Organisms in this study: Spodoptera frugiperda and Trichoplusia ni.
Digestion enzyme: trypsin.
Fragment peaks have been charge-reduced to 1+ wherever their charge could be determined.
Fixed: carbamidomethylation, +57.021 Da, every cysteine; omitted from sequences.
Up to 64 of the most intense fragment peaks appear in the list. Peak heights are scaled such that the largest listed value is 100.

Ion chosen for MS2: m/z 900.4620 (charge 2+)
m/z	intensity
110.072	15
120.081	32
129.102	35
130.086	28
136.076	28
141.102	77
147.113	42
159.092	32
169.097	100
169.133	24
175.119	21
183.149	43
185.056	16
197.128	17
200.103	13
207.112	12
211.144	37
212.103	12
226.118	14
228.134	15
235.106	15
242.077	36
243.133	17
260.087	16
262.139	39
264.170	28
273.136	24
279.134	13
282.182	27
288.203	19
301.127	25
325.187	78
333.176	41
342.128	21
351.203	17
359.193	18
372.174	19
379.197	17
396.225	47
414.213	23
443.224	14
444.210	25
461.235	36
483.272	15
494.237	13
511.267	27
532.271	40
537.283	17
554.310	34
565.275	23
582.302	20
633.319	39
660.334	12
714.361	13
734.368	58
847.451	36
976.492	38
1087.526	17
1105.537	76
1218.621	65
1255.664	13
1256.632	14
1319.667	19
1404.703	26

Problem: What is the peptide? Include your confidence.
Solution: APLNWLEELTTAQADK
Match probability: 0.99

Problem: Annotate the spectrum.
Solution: 147.113 [y1], 262.139 [y2], 333.176 [y3], 461.235 [y4], 532.271 [y5], 633.319 [y6], 734.368 [y7], 847.451 [y8], 976.492 [y9], 1105.537 [y10], 1218.621 [y11], 1404.703 [y12], 169.097 [b2], 282.182 [b3], 396.225 [b4], 582.302 [b5], 129.102 [y1-H2O], 130.086 [y1-NH3], 443.224 [y4-H2O], 444.210 [y4-NH3], 1087.526 [y10-H2O], 264.170 [b3-H2O], 379.197 [b4-NH3], 565.275 [b5-NH3], 141.102 [a2], 554.310 [a5], 183.149 [int. PL-CO], 200.103 [int. AQ], 211.144 [int. PL], 228.134 [int. LN], 243.133 [int. LE], 273.136 [int. NW-CO], 301.127 [int. NW], 325.187 [int. PLN], 372.174 [int. LEE], 414.213 [int. LNW], 511.267 [int. PLNW], 159.092 [immonium W]

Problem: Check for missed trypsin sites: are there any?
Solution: Missed cleavages: none.

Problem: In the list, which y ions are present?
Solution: y1, y2, y3, y4, y5, y6, y7, y8, y9, y10, y11 and y12.

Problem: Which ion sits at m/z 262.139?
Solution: m/z 262.139 is assigned as y2, that is, the last 2 residues (DK), charge 1+.

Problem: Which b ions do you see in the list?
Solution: b2, b3, b4 and b5.